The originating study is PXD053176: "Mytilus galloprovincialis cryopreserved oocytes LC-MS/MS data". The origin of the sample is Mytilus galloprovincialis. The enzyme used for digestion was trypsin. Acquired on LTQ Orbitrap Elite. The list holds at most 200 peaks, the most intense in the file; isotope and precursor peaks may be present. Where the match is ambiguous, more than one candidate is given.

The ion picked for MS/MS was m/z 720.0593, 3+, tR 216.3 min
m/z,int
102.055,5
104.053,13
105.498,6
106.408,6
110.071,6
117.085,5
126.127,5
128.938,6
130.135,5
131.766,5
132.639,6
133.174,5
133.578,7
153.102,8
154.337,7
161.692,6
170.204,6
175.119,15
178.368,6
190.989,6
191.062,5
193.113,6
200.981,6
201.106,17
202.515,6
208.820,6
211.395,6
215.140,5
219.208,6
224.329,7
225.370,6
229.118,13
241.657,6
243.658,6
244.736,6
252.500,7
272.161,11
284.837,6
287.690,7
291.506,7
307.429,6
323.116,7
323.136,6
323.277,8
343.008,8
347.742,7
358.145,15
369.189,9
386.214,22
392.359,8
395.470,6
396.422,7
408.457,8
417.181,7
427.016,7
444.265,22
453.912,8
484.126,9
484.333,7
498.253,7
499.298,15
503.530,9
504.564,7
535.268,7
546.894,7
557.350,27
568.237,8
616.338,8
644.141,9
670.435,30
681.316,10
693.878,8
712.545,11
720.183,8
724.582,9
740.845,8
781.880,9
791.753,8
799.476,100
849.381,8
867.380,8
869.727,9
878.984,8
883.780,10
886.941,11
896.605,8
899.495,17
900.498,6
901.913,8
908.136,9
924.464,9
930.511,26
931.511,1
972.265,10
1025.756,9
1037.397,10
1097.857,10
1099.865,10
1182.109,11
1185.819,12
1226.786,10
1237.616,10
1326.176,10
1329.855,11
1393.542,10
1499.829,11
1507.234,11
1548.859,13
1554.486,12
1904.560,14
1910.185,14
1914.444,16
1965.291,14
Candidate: (tmt)-VDLLEMITDSAIEIPNR (confidence 99%)
Calculated mass: 2157.1554 Da; Error: +0.3 ppm; Share of listed intensity explained: 29%; Cleavages seen: 9 of 16; Organism: Mytilus galloprovincialis; Measured neutral mass: 2157.156 Da; Order not shown by the fragments: V1-D2, I7-D9, S10-E13, P15-N16
Annotated peaks: 102.055 immonium E | 104.053 immonium M | 126.127 reporter | 130.135 reporter | 175.119 y1 | 272.161 internal SAI | 369.189 y3-NH3 | 386.214 y3 | 444.265 b2 | 499.298 y4 | 557.350 b3 | 670.435 b4 | 799.476 b5 | 899.495 y8 | 900.498 y8 isotope | 930.511 b6 | 931.511 b6 isotope